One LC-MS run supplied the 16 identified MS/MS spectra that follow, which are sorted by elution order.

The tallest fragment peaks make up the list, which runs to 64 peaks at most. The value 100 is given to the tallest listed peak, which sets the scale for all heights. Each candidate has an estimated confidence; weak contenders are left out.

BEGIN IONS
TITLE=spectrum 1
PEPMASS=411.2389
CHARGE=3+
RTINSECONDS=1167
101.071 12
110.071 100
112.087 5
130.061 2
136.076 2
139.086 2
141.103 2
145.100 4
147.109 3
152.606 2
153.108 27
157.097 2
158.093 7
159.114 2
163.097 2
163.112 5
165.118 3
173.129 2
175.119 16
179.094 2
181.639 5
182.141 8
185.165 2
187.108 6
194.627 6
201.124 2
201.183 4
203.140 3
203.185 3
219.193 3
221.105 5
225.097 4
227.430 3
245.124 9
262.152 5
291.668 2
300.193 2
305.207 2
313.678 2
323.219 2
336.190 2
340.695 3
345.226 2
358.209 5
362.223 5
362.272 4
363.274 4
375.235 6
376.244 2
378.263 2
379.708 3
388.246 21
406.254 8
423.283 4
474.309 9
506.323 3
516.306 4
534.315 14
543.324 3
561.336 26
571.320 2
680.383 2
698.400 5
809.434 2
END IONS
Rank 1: [iTRAQ8plex]-TQHSVLSR - near certain
Monoisotopic mass: 1230.6987 Da
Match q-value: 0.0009
Taxon: Capra hircus
Ion assignments: 101.071 = Q immonium; 110.071 = H immonium; 112.087 = R-17 immonium; 158.093 = y1-17; 159.114 = int SV-28; 173.129 = int LS-28; 175.119 = y1; 187.108 = int SV; 201.124 = int LS; 225.097 = int HS; 245.124 = y2-17; 262.152 = y2; 300.193 = int SVL; 336.190 = b3(2+); 340.695 = y6-18(2+); 358.209 = y3-17; 375.235 = y3; 378.263 = a1; 379.708 = b4(2+); 406.254 = b1; 474.309 = y4; 506.323 = a2; 516.306 = b2-18; 534.315 = b2; 543.324 = y5-18; 561.336 = y5; 680.383 = y6-18; 698.400 = y6; 809.434 = y7-17

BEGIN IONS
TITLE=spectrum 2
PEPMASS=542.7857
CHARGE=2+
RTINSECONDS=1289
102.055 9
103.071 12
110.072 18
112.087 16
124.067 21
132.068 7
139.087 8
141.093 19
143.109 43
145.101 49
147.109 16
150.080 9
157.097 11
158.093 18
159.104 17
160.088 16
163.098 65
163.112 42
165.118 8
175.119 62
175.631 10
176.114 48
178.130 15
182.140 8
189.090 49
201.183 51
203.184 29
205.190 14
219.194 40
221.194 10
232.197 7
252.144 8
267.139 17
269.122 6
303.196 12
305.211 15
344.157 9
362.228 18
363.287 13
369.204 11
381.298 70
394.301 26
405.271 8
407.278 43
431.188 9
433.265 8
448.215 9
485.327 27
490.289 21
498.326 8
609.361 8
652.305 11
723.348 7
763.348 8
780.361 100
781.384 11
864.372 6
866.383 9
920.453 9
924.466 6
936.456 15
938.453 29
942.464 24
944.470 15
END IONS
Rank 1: [iTRAQ8plex]-GAGFSGER - very likely
Monoisotopic mass: 1083.5616 Da
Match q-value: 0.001
Ion assignments: 102.055 = E immonium; 112.087 = R-17 immonium; 158.093 = y1-17; 175.119 = y1; 305.211 = intact tag; 344.157 = y3-17; 362.228 = b1; 405.271 = a2; 431.188 = y4-17; 433.265 = b2; 448.215 = y4; 490.289 = b3; 652.305 = y6; 723.348 = y7

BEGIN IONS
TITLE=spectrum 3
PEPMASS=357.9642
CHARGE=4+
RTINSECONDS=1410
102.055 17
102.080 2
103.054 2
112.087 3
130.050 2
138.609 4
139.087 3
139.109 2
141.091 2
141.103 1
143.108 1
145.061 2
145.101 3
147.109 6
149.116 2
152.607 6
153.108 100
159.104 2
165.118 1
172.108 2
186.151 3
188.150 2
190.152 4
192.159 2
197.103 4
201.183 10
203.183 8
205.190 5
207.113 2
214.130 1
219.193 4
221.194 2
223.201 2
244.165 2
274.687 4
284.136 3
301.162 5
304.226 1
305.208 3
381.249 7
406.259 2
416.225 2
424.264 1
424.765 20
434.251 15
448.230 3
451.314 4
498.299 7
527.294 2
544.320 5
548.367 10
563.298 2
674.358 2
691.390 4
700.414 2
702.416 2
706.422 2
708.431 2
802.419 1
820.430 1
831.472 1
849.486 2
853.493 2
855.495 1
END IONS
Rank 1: [iTRAQ8plex]-EFSGRPK[iTRAQ8plex] - near certain
Monoisotopic mass: 1427.8346 Da
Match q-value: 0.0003
Ion assignments: 102.055 = E immonium; 112.087 = R-17 immonium; 274.687 = y2(2+); 301.162 = int SGR; 305.208 = intact tag; 381.249 = y4(2+); 406.259 = a1; 424.765 = y5(2+); 434.251 = b1; 448.230 = int FSGR; 451.314 = y1; 498.299 = y6(2+); 548.367 = y2

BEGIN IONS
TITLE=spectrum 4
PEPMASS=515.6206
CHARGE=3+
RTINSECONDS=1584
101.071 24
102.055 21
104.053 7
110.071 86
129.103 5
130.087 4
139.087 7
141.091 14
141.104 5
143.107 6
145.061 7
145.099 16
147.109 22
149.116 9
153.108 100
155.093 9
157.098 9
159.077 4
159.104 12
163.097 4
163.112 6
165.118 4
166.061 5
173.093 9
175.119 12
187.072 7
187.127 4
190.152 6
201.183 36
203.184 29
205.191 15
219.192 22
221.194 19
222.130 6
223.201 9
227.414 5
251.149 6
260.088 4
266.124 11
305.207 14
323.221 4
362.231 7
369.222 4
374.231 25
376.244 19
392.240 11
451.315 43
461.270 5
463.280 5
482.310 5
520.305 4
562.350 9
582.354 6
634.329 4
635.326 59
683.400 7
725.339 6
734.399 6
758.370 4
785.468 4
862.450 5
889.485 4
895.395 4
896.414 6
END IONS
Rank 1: [iTRAQ8plex]-ASGDVQTMK[iTRAQ8plex] - near certain
Monoisotopic mass: 1543.8490 Da
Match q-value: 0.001
Ion assignments: 101.071 = Q immonium; 104.053 = M immonium; 376.244 = b1; 451.315 = y1; 463.280 = b2; 520.305 = b3; 582.354 = y2; 635.326 = b4; 683.400 = y3; 734.399 = b5; 862.450 = b6

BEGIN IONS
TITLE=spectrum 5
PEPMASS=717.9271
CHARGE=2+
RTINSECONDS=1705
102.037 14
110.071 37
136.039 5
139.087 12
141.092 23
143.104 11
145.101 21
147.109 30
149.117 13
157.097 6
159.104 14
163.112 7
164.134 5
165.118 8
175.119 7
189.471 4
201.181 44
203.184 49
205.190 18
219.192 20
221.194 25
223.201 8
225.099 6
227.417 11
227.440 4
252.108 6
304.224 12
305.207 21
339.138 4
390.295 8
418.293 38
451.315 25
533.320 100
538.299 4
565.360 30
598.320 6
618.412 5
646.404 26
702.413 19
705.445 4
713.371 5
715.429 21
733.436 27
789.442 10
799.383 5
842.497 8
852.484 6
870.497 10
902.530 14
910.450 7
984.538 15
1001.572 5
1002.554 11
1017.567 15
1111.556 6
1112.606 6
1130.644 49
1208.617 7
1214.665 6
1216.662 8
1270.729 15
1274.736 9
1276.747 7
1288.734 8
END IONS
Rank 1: [iTRAQ8plex]-LDLSHNK[iTRAQ8plex] - near certain
Monoisotopic mass: 1433.8452 Da
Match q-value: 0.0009
Ion assignments: 110.071 = H immonium; 225.099 = int SH; 252.108 = int HN; 339.138 = int SHN; 390.295 = a1; 418.293 = b1; 451.315 = y1; 533.320 = b2; 565.360 = y2; 618.412 = a3; 646.404 = b3; 702.413 = y3; 705.445 = a4; 715.429 = b4-18; 733.436 = b4; 789.442 = y4; 842.497 = a5; 852.484 = b5-18; 870.497 = b5; 902.530 = y5; 984.538 = b6; 1017.567 = y6

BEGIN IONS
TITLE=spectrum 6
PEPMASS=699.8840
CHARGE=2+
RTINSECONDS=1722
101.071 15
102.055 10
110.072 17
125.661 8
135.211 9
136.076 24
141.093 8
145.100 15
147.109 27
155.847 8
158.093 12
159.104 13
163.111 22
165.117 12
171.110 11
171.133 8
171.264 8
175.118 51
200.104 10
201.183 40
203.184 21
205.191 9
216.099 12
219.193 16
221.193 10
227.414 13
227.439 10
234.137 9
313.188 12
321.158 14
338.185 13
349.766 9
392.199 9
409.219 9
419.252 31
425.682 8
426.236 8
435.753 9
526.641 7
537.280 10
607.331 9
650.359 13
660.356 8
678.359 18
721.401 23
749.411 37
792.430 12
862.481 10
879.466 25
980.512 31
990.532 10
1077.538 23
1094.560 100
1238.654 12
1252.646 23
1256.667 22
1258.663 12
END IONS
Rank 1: [iTRAQ8plex]-NTSAAIQAYR - near certain
Monoisotopic mass: 1397.7570 Da
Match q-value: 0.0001
Taxon: Capra hircus
Ion assignments: 101.071 = Q immonium; 136.076 = Y immonium; 158.093 = y1-17; 175.118 = y1; 313.188 = int AIQ; 321.158 = y2-17; 338.185 = y2; 392.199 = y3-17; 409.219 = y3; 419.252 = b1; 537.280 = y4; 607.331 = b3; 650.359 = y5; 660.356 = b4-18; 721.401 = y6; 749.411 = b5; 792.430 = y7; 862.481 = b6; 879.466 = y8; 980.512 = y9

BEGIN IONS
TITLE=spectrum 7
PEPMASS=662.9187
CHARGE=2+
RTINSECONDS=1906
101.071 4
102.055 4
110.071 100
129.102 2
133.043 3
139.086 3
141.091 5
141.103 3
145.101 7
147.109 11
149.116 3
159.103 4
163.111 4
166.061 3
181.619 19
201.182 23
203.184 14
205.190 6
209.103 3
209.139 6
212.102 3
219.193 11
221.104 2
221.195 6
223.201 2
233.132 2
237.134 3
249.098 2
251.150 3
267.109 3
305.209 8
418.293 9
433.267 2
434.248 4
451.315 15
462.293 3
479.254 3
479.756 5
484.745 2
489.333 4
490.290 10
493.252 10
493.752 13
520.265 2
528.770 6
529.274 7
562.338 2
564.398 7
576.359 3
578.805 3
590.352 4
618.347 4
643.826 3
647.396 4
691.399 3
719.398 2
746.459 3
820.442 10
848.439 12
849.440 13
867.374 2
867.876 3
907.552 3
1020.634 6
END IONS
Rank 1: [iTRAQ8plex]-IASAVQK[iTRAQ8plex] - very likely
Monoisotopic mass: 1323.8336 Da
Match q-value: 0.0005
Taxon: Capra hircus
Ion assignments: 101.071 = Q immonium; 305.209 = intact tag; 418.293 = b1; 451.315 = y1; 489.333 = b2; 562.338 = y2-17; 576.359 = b3; 647.396 = b4; 746.459 = b5; 907.552 = y6

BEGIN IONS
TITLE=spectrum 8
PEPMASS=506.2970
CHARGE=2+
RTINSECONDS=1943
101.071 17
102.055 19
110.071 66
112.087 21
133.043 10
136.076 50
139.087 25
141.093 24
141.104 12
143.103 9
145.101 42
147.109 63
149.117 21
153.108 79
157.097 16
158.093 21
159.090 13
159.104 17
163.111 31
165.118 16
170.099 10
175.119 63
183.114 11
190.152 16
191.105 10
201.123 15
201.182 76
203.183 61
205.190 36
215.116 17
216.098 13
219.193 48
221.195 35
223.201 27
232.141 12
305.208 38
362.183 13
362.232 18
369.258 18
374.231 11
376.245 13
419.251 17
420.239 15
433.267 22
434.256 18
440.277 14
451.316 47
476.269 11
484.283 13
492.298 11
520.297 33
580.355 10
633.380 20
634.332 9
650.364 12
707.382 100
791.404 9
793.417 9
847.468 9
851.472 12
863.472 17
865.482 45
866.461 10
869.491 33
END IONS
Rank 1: [iTRAQ8plex]-GGTLFGR - very likely
Monoisotopic mass: 1010.5816 Da
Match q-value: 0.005
Ion assignments: 112.087 = R-17 immonium; 158.093 = y1-17; 175.119 = y1; 215.116 = y2-17; 232.141 = y2; 362.183 = y3-17; 362.232 = b1; 419.251 = b2; 492.298 = y4; 520.297 = b3; 633.380 = b4; 650.364 = y6

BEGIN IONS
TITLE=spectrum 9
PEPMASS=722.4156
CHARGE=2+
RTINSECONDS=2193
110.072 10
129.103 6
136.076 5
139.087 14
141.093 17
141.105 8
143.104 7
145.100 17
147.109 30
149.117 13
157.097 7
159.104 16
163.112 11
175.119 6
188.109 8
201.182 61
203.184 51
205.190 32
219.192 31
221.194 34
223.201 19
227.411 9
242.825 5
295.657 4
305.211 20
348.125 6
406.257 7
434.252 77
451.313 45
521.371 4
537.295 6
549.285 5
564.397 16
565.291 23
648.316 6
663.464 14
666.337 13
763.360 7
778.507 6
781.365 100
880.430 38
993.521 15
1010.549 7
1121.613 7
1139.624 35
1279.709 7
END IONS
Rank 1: [iTRAQ8plex]-EMTDVLK[iTRAQ8plex] - near certain
Monoisotopic mass: 1442.8264 Da
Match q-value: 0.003
Ion assignments: 305.211 = intact tag; 406.257 = a1; 434.252 = b1; 451.313 = y1; 537.295 = a2; 564.397 = y2; 565.291 = b2; 663.464 = y3; 666.337 = b3; 763.360 = b4-18; 781.365 = b4; 880.430 = b5; 993.521 = b6

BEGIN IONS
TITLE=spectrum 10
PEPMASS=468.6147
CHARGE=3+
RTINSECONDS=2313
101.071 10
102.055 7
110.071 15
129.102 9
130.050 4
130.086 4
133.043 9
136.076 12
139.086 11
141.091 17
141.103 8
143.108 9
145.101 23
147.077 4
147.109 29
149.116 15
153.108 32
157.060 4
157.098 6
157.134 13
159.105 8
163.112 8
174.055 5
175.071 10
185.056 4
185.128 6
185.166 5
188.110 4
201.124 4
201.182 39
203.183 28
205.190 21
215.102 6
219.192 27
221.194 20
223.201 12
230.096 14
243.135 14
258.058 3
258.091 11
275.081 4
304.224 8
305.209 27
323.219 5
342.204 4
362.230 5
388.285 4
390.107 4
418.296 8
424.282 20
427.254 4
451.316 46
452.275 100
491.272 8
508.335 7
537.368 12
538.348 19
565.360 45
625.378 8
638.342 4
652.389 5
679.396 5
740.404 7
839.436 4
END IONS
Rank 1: [iTRAQ8plex]-FLVDSSK[iTRAQ8plex] - near certain
Monoisotopic mass: 1402.8281 Da
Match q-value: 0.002
Taxon: Capra hircus
Ion assignments: 305.209 = intact tag; 424.282 = a1; 451.316 = y1; 452.275 = b1; 537.368 = a2; 538.348 = y2; 565.360 = b2; 625.378 = y3; 740.404 = y4

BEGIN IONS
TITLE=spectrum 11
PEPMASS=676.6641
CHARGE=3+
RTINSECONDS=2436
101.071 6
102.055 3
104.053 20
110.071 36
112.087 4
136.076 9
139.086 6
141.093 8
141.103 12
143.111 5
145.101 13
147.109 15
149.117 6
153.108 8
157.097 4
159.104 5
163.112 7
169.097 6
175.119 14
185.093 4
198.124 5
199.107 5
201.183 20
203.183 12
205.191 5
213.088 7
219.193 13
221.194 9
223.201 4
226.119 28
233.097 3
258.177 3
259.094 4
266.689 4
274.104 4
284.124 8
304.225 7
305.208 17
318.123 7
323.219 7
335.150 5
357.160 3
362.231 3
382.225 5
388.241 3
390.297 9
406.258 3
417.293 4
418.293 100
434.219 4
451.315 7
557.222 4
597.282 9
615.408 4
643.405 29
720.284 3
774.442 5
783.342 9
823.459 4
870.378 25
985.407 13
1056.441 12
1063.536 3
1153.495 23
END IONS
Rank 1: [iTRAQ8plex]-LPQMTPADSGEYVC[Carbamidomethyl]R - near certain
Monoisotopic mass: 2026.9759 Da
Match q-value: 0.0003
Ion assignments: 101.071 = Q immonium; 102.055 = E immonium; 104.053 = M immonium; 112.087 = R-17 immonium; 136.076 = Y immonium; 141.103 = int PA-28; 169.097 = int PA; 175.119 = y1; 198.124 = int PQ-28; 199.107 = int TP; 226.119 = int PQ; 233.097 = int MT; 274.104 = int ADS; 284.124 = int PAD; 318.123 = y2-17; 335.150 = y2; 357.160 = int PQM; 390.297 = a1; 418.293 = b1; 434.219 = y3; 557.222 = int PADSGE; 597.282 = y4; 615.408 = a3; 643.405 = b3; 774.442 = b4; 783.342 = y6; 870.378 = y7; 985.407 = y8; 1056.441 = y9; 1153.495 = y10

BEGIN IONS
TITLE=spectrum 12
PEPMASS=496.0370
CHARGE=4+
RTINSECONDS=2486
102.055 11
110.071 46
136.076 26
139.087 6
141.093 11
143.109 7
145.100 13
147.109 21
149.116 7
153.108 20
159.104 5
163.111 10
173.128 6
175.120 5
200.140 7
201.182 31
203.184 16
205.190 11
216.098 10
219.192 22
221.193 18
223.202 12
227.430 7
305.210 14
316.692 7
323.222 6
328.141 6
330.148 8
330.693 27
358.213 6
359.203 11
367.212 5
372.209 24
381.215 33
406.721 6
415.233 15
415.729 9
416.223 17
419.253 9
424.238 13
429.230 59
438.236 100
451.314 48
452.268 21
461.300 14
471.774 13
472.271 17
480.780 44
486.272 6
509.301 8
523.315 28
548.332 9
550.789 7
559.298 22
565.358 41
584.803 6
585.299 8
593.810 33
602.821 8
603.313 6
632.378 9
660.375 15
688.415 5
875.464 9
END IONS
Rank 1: [iTRAQ8plex]-FAHTNIESLVNK[iTRAQ8plex] - near certain
Monoisotopic mass: 1980.1254 Da
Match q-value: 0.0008
Ion assignments: 102.055 = E immonium; 110.071 = H immonium; 216.098 = int TN; 305.210 = intact tag; 330.693 = b3(2+); 372.209 = b4-18(2+); 381.215 = b4(2+); 429.230 = b5-18(2+); 438.236 = b5(2+); 451.314 = y1; 523.315 = b2; 548.332 = y2-17; 550.789 = b7-17(2+); 559.298 = b7(2+); 565.358 = y2; 593.810 = b8-18(2+); 602.821 = b8(2+); 632.378 = a3; 660.375 = b3; 875.464 = b5

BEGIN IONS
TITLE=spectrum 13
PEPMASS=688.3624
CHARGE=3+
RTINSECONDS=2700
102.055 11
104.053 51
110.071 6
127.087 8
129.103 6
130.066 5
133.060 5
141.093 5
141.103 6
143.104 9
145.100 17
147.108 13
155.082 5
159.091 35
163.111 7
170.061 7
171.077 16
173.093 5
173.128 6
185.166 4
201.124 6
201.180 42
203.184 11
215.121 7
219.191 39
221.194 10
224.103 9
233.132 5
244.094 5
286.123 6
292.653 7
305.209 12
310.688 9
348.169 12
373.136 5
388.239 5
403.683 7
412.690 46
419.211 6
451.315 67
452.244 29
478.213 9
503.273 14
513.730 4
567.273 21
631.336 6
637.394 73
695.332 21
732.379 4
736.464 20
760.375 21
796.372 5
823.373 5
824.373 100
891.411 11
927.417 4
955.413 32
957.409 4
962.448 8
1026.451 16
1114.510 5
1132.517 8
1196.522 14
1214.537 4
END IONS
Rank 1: [iTRAQ8plex]-M[Oxidation]DQEMATSLVWK[iTRAQ8plex] - near certain
Monoisotopic mass: 2062.0689 Da
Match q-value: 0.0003
Ion assignments: 102.055 = E immonium; 104.053 = M immonium; 155.082 = int AT-18; 159.091 = W immonium; 173.093 = int AT; 173.128 = int SL-28; 201.124 = int SL; 244.094 = int DQ; 305.209 = intact tag; 310.688 = y2-17(2+); 373.136 = int DQE; 451.315 = y1; 452.244 = b1; 503.273 = b2-64; 567.273 = b2; 631.336 = b3-64; 637.394 = y2; 695.332 = b3; 736.464 = y3; 760.375 = b4-64; 824.373 = b4; 891.411 = b5-64; 927.417 = a5; 955.413 = b5; 962.448 = b6-64; 1026.451 = b6; 1196.522 = b8-18; 1214.537 = b8

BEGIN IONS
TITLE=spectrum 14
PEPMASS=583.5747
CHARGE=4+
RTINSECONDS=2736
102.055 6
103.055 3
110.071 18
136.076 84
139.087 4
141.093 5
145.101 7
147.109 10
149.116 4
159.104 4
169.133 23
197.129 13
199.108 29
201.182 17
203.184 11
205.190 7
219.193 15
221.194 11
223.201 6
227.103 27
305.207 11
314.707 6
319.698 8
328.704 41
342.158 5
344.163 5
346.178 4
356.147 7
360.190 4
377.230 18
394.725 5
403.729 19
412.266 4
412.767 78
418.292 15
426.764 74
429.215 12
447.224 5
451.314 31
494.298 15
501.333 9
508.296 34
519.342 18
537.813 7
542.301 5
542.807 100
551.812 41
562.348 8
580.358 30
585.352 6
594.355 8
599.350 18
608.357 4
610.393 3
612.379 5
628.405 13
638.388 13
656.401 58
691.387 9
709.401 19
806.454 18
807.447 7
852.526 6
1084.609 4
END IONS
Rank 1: [iTRAQ8plex]-ITHPVYSLYFPEEK[iTRAQ8plex] - near certain
Monoisotopic mass: 2330.2772 Da
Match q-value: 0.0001
Ion assignments: 102.055 = E immonium; 110.071 = H immonium; 136.076 = Y immonium; 169.133 = int PV-28; 197.129 = int PV; 199.108 = int PE-28; 227.103 = int PE; 319.698 = b3-18(2+); 328.704 = b3(2+); 356.147 = int PEE; 360.190 = int PVY; 377.230 = b4(2+); 394.725 = y4-18(2+); 403.729 = y4(2+); 418.292 = b1; 426.764 = b5(2+); 447.224 = int PVYS; 451.314 = y1; 501.333 = b2-18; 508.296 = b6(2+); 519.342 = b2; 542.807 = b7-18(2+); 551.812 = b7(2+); 562.348 = y2-18; 580.358 = y2; 599.350 = b8-18(2+); 608.357 = b8(2+); 628.405 = a3; 638.388 = b3-18; 656.401 = b3; 691.387 = y3-18; 709.401 = y3; 806.454 = y4; 852.526 = b5; 1084.609 = b7-18

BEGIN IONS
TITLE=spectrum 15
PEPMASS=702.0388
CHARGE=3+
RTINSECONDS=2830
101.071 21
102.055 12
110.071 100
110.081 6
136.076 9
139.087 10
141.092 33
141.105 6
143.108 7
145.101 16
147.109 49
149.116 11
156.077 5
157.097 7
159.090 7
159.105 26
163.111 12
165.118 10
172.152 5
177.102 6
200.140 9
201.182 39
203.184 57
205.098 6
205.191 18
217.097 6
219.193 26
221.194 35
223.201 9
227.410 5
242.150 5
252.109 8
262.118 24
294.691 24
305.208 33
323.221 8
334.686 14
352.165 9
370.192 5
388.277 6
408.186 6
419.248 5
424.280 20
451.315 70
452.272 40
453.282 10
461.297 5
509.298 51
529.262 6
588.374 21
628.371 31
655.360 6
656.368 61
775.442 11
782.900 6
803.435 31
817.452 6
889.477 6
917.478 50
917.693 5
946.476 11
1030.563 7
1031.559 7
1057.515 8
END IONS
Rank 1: [iTRAQ8plex]-FGFFNLQEDNHK[iTRAQ8plex] - near certain
Monoisotopic mass: 2103.0999 Da
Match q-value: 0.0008
Ion assignments: 101.071 = Q immonium; 102.055 = E immonium; 110.071 = H immonium; 177.102 = int GF-28; 205.098 = int GF; 242.150 = int LQ; 252.109 = int NH; 262.118 = int FN; 294.691 = y2(2+); 352.165 = int GFF; 424.280 = a1; 451.315 = y1; 509.298 = b2; 529.262 = y6-17(2+); 588.374 = y2; 628.371 = a3; 656.368 = b3; 775.442 = a4; 803.435 = b4; 817.452 = y4; 889.477 = a5; 917.478 = b5; 946.476 = y5; 1030.563 = b6; 1031.559 = b6 13C; 1057.515 = y6-17

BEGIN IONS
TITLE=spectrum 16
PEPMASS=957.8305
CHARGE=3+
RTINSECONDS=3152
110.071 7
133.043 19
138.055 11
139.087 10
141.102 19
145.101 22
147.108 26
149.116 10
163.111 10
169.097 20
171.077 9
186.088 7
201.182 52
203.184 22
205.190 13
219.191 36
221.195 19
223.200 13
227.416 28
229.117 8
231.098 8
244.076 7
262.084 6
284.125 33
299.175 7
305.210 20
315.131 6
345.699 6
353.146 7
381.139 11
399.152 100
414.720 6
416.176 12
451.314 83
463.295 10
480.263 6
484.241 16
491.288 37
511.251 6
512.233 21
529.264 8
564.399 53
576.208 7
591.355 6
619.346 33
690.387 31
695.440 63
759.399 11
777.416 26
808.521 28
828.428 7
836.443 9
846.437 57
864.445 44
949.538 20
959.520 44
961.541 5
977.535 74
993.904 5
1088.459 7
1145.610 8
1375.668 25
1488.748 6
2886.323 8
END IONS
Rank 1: [iTRAQ8plex]-WQASSLPADDLC[Carbamidomethyl]TENAIMLK[iTRAQ8plex] - near certain
Monoisotopic mass: 2870.4768 Da
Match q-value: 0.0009
Ion assignments: 133.043 = C(cam) immonium; 141.102 = int PA-28; 169.097 = int PA; 186.088 = int NA; 229.117 = int DL; 231.098 = int TE; 262.084 = int C[Carbamidomethyl]T; 284.125 = int PAD; 305.210 = intact tag; 416.176 = int TENA; 451.314 = y1; 463.295 = a1; 491.288 = b1; 512.233 = int PADDL; 564.399 = y2; 591.355 = a2; 619.346 = b2; 690.387 = b3; 695.440 = y3; 759.399 = b4-18; 777.416 = b4; 808.521 = y4; 846.437 = b5-18; 864.445 = b5; 949.538 = a6; 959.520 = b6-18; 977.535 = b6; 1145.610 = b8; 1375.668 = b10; 1488.748 = b11

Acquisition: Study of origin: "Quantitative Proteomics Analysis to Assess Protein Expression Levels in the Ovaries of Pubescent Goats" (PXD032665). Species: Capra hircus. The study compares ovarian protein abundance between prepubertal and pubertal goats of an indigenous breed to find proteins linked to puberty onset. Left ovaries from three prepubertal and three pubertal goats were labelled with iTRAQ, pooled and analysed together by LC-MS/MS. Sample conditions: strain: Anhui white goat; material: ovary; itraq mix: prepubertal and pubertal ovaries. Enzyme: trypsin. Instrument: Q Exactive HF.